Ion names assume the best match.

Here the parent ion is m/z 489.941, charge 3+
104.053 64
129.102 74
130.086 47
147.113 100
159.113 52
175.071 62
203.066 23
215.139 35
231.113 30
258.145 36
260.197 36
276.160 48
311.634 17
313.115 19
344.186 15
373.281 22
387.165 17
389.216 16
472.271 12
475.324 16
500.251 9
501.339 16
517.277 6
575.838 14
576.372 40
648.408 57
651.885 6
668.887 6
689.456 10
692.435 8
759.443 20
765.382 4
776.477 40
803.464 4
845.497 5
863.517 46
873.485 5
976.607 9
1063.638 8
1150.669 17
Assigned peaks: y1 147.11; y4 475.32; y5 576.37; y6 689.46; y8 863.52; y9 976.61; y10 1063.64; y11 1150.67; y11++ 575.84; y13++ 668.89; y1-H2O 129.10; y1-NH3 130.09; internal-SS 175.07; internal-IT 215.14; imm M 104.05
Peptide: MSVSSLSSITSLKK
Conf.: 0.98
Close rivals: none
Mods: none
Formula: C62H114N16O22S
Calculated monoisotopic mass: 1466.8014 Da
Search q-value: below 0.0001
Protein match: DNA repair and recombination protein RAD54-like (Rad54l, P70270)
Location: 442-455
Protein's organism: Mus musculus
Order not shown by the fragments: S2-V3, S11-K13

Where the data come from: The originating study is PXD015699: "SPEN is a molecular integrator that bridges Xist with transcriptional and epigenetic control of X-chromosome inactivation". The sample is from Mus musculus. Experimental condition: material: nuclear extract; extract: GFP-trap immunoprecipitate. Proteins were subjected to digestion with trypsin. The peptide ions were fragmented by HCD; the mass spectrometer was Q Exactive HF-X.